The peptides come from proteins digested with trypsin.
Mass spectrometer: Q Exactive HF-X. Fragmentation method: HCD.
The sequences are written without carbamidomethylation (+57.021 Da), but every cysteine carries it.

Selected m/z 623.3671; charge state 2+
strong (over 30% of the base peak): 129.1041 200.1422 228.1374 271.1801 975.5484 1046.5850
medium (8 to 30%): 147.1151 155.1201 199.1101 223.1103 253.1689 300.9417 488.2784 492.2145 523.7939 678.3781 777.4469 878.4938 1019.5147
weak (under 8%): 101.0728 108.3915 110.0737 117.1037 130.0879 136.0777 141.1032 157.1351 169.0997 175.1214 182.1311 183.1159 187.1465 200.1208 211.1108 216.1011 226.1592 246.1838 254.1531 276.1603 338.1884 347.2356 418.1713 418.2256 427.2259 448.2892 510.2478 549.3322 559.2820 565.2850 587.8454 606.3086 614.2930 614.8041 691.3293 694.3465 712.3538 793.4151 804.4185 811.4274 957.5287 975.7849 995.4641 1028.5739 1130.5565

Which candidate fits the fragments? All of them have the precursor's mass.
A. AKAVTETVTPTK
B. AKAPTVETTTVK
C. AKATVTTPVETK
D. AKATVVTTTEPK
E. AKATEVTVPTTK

Option B. Match counts for b and y ions: 8 for A, 14 for B, 8 for C, 8 for D and 8 for E.

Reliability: 99%
Interpreted peaks: y1 147.12, y2 246.18, y3 347.24, y5 549.33, y6 678.38, y7 777.45, y8 878.49, y9 975.55, y9^2+ 488.28, y10 1046.59, y10^2+ 523.79, y11^2+ 587.85, b2 200.14, b3 271.18, y1-H2O 129.10, y1-NH3 130.09, y10-H2O 1028.57, b2-H2O 182.13, b2-NH3 183.12, b3-H2O 253.17, b3-NH3 254.15, int(AP-CO) 141.10, int(AP) 169.10, int(PT) 199.11, int(PTVE) 427.23